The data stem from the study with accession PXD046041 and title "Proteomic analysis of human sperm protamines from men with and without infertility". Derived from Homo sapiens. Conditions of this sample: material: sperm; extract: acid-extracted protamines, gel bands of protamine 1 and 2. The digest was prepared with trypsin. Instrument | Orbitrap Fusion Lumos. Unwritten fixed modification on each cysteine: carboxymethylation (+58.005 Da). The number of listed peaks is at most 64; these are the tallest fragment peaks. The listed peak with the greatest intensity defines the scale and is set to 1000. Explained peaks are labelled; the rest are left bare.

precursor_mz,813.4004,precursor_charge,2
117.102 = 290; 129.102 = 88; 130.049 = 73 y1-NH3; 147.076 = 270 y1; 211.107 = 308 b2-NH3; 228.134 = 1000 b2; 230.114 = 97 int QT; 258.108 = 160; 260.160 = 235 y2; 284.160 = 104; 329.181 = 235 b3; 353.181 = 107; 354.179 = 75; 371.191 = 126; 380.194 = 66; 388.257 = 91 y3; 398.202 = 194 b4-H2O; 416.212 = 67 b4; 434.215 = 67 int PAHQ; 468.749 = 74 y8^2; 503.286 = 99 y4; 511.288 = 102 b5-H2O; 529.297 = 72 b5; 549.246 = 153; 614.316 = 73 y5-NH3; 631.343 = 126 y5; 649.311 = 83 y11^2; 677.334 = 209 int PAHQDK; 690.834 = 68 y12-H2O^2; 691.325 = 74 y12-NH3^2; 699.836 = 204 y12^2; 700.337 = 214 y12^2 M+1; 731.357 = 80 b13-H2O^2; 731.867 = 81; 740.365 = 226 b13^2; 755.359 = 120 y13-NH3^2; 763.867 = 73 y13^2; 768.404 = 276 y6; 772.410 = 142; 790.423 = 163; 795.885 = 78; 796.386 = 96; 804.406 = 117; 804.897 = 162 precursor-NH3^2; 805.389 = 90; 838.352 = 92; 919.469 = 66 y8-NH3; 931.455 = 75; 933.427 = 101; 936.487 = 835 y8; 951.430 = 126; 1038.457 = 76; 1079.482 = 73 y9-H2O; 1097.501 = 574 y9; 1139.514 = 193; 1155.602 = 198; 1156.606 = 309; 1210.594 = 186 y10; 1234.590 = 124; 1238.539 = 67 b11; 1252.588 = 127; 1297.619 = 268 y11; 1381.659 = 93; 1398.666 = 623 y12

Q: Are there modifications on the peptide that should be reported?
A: Nope.

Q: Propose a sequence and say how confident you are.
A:
- VQTSLCPAHQDKLQ (99%)

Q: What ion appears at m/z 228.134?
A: At m/z 228.134: b2, corresponding to the first 2 residues (VQ), charge 1+.

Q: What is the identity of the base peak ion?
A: Assignment for m/z 228.134: b2, i.e. the first 2 residues (VQ), charge 1+.